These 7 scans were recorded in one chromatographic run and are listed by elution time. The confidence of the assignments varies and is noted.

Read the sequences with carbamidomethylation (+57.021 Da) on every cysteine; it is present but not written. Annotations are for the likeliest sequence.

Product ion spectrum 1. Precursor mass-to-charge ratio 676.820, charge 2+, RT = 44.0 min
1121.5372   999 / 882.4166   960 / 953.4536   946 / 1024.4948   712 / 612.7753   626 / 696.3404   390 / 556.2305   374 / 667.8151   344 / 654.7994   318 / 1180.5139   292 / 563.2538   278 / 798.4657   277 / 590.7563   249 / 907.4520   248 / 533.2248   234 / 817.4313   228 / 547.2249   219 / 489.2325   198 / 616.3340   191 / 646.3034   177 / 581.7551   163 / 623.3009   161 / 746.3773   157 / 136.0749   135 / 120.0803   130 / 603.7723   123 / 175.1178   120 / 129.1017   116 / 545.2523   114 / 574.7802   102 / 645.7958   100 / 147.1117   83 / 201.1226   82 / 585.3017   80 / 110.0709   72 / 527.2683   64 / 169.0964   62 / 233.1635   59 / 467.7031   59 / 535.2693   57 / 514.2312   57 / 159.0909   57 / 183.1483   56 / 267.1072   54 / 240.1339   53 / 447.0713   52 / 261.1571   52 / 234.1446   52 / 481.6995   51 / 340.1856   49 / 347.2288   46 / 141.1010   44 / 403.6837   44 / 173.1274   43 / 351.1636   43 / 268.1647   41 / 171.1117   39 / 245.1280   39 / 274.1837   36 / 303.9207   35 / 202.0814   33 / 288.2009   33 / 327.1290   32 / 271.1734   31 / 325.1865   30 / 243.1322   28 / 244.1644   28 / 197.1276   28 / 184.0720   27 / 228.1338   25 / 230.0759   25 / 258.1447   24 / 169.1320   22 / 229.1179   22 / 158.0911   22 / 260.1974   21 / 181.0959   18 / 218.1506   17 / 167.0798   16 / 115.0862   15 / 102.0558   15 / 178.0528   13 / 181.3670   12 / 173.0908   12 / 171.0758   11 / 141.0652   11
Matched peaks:
- 175.1178: y(1) +R
- 696.3404: y(5)
- 882.4166: y(6) +W
- 953.4536: y(7) +A
- 1024.4948: y(8) +A
- 1121.5372: y(9) +P
- 230.0759: b(2) +ND
- 327.1290: b(3) +P
- 158.0911: y(1)-17
- 202.0814: a(2)
- 240.1339: internal-PAA
- 120.0803: Imm-F
- 159.0909: Imm-W
Candidate: NDPAAWSTFWR with an M+2 precursor [confident, 99%]
Monoisotopic mass: 1349.6153 Da

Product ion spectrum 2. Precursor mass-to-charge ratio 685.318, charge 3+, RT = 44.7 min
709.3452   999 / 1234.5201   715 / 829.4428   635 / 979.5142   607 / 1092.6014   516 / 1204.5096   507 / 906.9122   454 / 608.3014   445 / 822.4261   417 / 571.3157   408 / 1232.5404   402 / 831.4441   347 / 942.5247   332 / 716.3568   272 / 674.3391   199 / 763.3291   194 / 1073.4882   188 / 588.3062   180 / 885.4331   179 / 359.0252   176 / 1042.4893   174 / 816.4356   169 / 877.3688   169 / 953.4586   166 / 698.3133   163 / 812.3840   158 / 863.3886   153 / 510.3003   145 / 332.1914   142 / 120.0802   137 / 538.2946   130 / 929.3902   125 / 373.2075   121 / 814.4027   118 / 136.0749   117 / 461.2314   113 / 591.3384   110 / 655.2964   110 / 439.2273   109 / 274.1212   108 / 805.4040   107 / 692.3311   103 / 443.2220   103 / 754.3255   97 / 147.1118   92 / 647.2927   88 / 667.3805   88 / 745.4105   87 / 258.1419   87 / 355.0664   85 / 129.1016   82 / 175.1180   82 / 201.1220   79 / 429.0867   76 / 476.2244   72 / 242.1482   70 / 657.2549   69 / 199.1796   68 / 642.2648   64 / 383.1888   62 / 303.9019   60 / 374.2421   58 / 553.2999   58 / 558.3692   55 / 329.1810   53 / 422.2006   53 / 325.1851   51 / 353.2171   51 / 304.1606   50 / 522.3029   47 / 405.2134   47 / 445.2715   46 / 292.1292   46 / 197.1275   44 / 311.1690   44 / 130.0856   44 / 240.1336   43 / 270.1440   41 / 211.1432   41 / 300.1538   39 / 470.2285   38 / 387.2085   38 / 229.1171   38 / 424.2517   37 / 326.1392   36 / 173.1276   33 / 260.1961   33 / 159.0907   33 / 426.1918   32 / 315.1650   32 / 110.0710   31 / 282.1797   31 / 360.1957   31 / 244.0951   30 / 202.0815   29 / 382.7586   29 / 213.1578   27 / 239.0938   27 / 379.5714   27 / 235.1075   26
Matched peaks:
- 147.1118: y(1) +K
- 332.1914: y(3) +GQ
- 461.2314: y(4) +E
- 608.3014: y(5) +F
- 709.3452: y(6) +T
- 822.4261: y(7) +L
- 953.4586: y(8) +M
- 1234.5201: y(11) +D(na)GS
- 763.3291: y(13)(2+) +YQ
- 863.3886: y(15)(2+) +SL
- 906.9122: y(16)(2+) +S
- 242.1482: b(3) +AGL
- 329.1810: b(4) +S
- 129.1016: y(1)-18
- 130.0856: y(1)-17
- 258.1419: y(2)-17
- 315.1650: y(3)-17
- 443.2220: y(4)-18
- 692.3311: y(6)-17
- 805.4040: y(7)-17
- 754.3255: y(13)-18(2+)
- 311.1690: b(4)-18
- 674.3391: b(7)-18
- 405.2134: internal-LYQ
- 120.0802: Imm-F
- 136.0749: Imm-Y
Candidate: AGLSSLYQDGSMLTFEGQK plus a sodium ion in place of a proton (+21.982 Da), site not determined [probable, 90%]

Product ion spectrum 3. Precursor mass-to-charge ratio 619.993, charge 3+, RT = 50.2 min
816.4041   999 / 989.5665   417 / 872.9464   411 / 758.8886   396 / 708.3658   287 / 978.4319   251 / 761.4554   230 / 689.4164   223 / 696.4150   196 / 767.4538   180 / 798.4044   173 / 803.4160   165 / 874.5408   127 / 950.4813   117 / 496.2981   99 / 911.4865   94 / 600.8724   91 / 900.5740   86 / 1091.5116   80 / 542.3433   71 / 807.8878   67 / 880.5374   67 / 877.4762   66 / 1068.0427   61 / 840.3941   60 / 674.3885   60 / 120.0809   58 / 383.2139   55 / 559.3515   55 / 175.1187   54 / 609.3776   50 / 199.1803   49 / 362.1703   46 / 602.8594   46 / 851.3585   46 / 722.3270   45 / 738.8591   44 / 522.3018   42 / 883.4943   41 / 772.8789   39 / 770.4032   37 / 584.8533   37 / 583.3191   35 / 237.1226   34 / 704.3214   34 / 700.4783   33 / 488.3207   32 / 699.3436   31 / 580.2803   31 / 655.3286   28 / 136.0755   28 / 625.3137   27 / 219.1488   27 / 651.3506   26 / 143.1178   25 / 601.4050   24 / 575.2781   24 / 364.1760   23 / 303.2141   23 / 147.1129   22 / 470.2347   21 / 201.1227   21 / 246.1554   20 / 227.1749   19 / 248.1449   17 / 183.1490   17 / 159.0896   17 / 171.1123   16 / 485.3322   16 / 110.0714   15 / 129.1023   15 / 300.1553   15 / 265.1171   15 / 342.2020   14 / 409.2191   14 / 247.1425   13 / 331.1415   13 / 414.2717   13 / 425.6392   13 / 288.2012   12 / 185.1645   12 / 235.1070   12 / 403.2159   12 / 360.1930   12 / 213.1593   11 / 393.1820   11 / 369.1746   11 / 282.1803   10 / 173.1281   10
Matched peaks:
- 175.1187: y(1) +R
- 246.1554: y(2) +A
- 383.2139: y(3) +H
- 496.2981: y(4) +L
- 609.3776: y(5) +L
- 696.4150: y(6) +S
- 767.4538: y(7) +A
- 880.5374: y(8) +L
- 758.8886: y(13)(2+)
- 816.4041: y(14)(2+) +D
- 872.9464: y(15)(2+) +L
- 227.1749: b(2) +LL
- 342.2020: b(3) +D
- 978.4319: b(8)
- 1091.5116: b(9) +L
- 807.8878: y(14)-17(2+)
- 798.4044: b(14)-17(2+)
- 199.1803: a(2)
- 173.1281: internal-SL-28
- 201.1227: internal-SL
- 237.1226: internal-LE(na)-28
- 265.1171: internal-LE(na)
- 110.0714: Imm-H
Candidate: LLDLENEELASLLHAR with a sodium ion in place of a proton (+21.982 Da); the site is not settled [probable, 90%]

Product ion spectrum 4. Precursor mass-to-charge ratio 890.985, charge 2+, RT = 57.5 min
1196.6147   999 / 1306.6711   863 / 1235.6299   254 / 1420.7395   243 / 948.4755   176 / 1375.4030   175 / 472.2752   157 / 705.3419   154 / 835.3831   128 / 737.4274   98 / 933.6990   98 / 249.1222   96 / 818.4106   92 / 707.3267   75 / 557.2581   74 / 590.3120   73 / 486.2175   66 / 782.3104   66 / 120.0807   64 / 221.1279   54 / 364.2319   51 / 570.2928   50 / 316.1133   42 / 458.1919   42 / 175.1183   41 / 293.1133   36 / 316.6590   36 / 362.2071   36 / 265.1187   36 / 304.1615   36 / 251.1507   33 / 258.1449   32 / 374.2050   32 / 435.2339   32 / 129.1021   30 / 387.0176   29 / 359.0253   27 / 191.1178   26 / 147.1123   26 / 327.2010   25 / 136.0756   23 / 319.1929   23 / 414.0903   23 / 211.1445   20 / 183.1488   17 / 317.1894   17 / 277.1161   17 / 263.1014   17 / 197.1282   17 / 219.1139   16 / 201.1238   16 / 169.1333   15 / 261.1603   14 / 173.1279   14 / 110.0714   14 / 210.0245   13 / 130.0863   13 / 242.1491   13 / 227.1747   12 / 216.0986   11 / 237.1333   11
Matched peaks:
- 147.1123: y(1) +K
- 472.2752: y(4) +PVE
- 1306.6711: y(12)
- 249.1222: b(2) +TF
- 362.2071: b(3) +L
- 1196.6147: b(11)
- 129.1021: y(1)-18
- 130.0863: y(1)-17
- 258.1449: y(2)-18
- 221.1279: a(2)
- 169.1333: internal-PV-28
- 173.1279: internal-VT-28
- 183.1488: internal-IP-28
- 197.1282: internal-PV
- 201.1238: internal-VT
- 211.1445: internal-IP
- 227.1747: internal-LL
- 261.1603: internal-FL
- 120.0807: Imm-F
Candidate: TFLLADVVVTDIPVEK, carrying a sodium ion in place of a proton (+21.982 Da) at an undetermined site [possible, 40%]

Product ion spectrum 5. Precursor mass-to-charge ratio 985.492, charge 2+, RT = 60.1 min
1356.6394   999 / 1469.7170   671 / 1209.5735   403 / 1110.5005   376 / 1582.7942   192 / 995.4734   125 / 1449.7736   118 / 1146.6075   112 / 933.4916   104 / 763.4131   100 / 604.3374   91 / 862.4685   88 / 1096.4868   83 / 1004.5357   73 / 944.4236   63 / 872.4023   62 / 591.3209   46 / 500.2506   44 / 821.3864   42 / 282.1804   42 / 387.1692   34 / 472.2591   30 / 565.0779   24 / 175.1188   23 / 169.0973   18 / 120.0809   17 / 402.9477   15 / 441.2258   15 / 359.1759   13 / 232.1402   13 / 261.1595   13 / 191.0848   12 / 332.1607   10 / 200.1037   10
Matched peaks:
- 175.1188: y(1) +R
- 604.3374: y(6)
- 995.4734: y(9) +EFD
- 1110.5005: y(10) +D
- 1209.5735: y(11) +V
- 1356.6394: y(12) +F
- 1469.7170: y(13) +L
- 1582.7942: y(14) +I
- 387.1692: b(4)
- 500.2506: b(5) +I
- 191.0848: a(2)
- 359.1759: a(4)
- 472.2591: a(5)
- 169.0973: internal-AP
- 261.1595: internal-LF
- 282.1804: internal-PAI
- 120.0809: Imm-F
Candidate: M(ox)APAILFVDEFDSLGATR with an M+1 precursor [probable, 85%]
Monoisotopic mass: 1967.9663 Da

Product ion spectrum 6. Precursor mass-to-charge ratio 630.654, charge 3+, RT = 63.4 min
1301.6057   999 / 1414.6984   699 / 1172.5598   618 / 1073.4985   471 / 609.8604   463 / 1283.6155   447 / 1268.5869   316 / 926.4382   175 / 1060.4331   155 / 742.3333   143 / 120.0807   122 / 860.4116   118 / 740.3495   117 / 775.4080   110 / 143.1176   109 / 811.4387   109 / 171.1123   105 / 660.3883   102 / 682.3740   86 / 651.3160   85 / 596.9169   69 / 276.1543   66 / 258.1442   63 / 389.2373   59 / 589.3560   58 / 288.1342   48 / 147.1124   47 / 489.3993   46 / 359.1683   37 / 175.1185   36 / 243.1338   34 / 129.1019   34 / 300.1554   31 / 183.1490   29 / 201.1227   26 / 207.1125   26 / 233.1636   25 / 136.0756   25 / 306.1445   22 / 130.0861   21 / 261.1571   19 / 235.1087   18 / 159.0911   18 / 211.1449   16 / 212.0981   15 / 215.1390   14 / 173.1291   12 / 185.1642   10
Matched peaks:
- 147.1124: y(1) +K
- 276.1543: y(2) +E
- 389.2373: y(3) +L
- 589.3560: y(5) +SL
- 660.3883: y(6) +A
- 775.4080: y(7) +D
- 926.4382: y(8) +E(na)
- 1073.4985: y(9) +F
- 1172.5598: y(10) +V
- 651.3160: y(11)(2+) +E
- 1414.6984: y(12) +I
- 860.4116: y(15)(2+) +ASF
- 171.1123: b(2) +VA
- 1301.6057: b(12)
- 129.1019: y(1)-18
- 130.0861: y(1)-17
- 258.1442: y(2)-18
- 1283.6155: b(12)-18
- 143.1176: a(2)
- 173.1291: internal-SL-28
- 201.1227: internal-SL
- 207.1125: internal-SF-28
- 215.1390: internal-IE-28
- 233.1636: internal-FI-28
- 235.1087: internal-SF
- 243.1338: internal-IE
- 261.1571: internal-FI
- 288.1342: internal-ASF-18
- 306.1445: internal-ASF
- 120.0807: Imm-F
Candidate: VAASFIEVFEDASLLEK and a sodium ion in place of a proton (+21.982 Da), position not fixed by the fragments [probable, 90%]

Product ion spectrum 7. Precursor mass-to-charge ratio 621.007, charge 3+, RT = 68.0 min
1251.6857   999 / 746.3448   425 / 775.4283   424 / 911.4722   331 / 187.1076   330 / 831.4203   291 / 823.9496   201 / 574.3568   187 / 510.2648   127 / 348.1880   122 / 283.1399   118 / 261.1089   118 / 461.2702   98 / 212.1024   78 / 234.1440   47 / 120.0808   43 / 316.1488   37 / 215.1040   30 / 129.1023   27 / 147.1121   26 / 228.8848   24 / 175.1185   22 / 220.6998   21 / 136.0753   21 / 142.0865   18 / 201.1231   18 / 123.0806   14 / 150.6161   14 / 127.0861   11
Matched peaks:
- 147.1121: y(1) +K
- 234.1440: y(2) +S
- 348.1880: y(3) +N
- 461.2702: y(4) +L
- 574.3568: y(5) +L
- 911.4722: y(8) +SD(na)I
- 1251.6857: y(11) +NIL
- 775.4283: y(14)(2+) +NAI
- 823.9496: y(15)(2+) +P
- 215.1040: b(2) +DV
- 129.1023: y(1)-18
- 187.1076: a(2)
- 201.1231: internal-LS
- 212.1024: internal-PN
- 283.1399: internal-PNA
- 510.2648: internal-PNAIN
Candidate: DVPNAINILSDILLNSK + a sodium ion in place of a proton (+21.982 Da) (site open) [probable, 90%]

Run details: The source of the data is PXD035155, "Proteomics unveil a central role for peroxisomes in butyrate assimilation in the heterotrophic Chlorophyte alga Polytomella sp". Sample origin: Polytomella sp. SAG 198.80. The study asks which metabolic pathways let the non-photosynthetic green alga Polytomella sp. assimilate butyrate, a volatile fatty acid found in dark fermentation effluents. Cells were grown on acetate or butyrate at 1 gC/L, sampled in exponential phase and compared by label-free quantitative proteomics, with three biological replicates per carbon source. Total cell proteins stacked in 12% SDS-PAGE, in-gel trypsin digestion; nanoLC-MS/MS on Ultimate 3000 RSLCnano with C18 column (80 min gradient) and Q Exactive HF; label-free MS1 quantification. Proteolytic enzyme: trypsin. Measured on Q Exactive HF.